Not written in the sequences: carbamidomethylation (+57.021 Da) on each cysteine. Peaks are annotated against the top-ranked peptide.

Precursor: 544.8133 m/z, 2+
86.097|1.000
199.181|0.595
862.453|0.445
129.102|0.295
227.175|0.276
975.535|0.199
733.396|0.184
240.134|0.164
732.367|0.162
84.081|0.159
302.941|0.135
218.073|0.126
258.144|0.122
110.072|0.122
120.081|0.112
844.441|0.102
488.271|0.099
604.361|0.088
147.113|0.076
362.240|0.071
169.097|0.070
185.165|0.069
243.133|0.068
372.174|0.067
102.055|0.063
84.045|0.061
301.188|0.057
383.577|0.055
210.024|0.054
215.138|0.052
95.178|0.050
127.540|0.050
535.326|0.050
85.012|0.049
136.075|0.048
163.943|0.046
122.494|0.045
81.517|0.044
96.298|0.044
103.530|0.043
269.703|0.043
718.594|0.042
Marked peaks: 147.113 y1, 362.240 y3, 604.361 y5, 862.453 y7, 975.535 y8, 488.271 y8²⁺, 227.175 b2, 129.102 y1-H2O, 844.441 y7-H2O, 199.181 a2, 215.138 int. LE-CO, 240.134 int. EK-H2O, 243.133 int. LE, 258.144 int. EK, 372.174 int. LEE, 84.045 Imm-E-H2O, 84.081 Imm-K-NH3, 86.097 Imm-L/I, 102.055 Imm-E
Peptide call: ILEEIEKSK (confidence 0.99)
Modifications: none | Formula: C48H85N11O17 | Intensity explained: 70% | Bond coverage: 5 of 8 | Protein's organism: Homo sapiens | Measured neutral mass: 1087.612 Da | Order taken from the database: I5-E6, K7-S8

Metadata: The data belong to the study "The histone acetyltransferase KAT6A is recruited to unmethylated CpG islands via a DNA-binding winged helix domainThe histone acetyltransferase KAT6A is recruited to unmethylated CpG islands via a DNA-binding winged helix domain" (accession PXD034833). Material from Homo sapiens was analysed. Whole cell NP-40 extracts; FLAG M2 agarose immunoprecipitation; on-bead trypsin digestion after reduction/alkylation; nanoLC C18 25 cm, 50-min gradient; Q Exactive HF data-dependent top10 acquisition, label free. The sample: strain: HEK293; material: cells; extract: FLAG immunoprecipitation. The proteins had been digested by trypsin. How were the spectra acquired? On Q Exactive HF, using HCD.